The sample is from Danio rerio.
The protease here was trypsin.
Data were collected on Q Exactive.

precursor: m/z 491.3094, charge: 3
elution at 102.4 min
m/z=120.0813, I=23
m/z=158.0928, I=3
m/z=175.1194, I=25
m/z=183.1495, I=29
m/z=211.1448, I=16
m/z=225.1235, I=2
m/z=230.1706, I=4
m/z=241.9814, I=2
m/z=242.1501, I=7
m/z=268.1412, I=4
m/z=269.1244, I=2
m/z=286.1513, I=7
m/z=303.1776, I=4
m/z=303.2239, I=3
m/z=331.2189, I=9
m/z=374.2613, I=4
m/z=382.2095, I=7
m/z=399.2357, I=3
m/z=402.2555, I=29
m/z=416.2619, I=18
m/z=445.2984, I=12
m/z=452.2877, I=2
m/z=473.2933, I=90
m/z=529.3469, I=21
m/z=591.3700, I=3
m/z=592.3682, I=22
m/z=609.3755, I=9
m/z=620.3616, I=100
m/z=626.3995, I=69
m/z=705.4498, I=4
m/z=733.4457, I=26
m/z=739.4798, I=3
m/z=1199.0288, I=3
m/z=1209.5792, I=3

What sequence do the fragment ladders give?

In neutral form, the 3+ precursor at m/z 491.3094 has a mass of 1470.906 Da.

The y series goes from the C-terminus, and its starting value is water plus a proton (19.018):
y1 175.1194: +156.1016 = R
y2 303.1776: +128.0582 = Q
y3 416.2619: +113.0843 = L/I
y4 529.3469: +113.0850 = L/I
y5 626.3995: +97.0526 = P
y6 739.4798: +113.0803 = L/I
End of the y ladder to MH+: 732.43 = an open gap

b ladder, read from the N-terminal end, beginning with a proton (1.007):
b1 331.2189: +330.2116 = T with the terminal +229.16
b2 402.2555: +71.0366 = A
b3 473.2933: +71.0378 = A
b4 620.3616: +147.0683 = F
b5 733.4457: +113.0841 = L/I

Peptide matched to the spectrum: [TMT6plex]-TAAFLLPILQR, computed mass 1470.913 Da. Telling L from I takes more than these masses.

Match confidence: 99%
Explained peaks: 120.0813 imm F, 158.0928 y1-NH3, 175.1194 y1, 183.1495 int(LP-CO), 211.1448 int(LP), 230.1706 intact tag, 242.1501 int(LQ), 286.1513 y2-NH3, 303.1776 y2, 303.2239 a1, 331.2189 b1, 374.2613 a2, 399.2357 y3-NH3, 402.2555 b2, 416.2619 y3, 445.2984 a3, 452.2877 int(PILQ), 473.2933 b3, 529.3469 y4, 592.3682 a4, 609.3755 y5-NH3, 620.3616 b4, 626.3995 y5, 705.4498 a5, 733.4457 b5, 739.4798 y6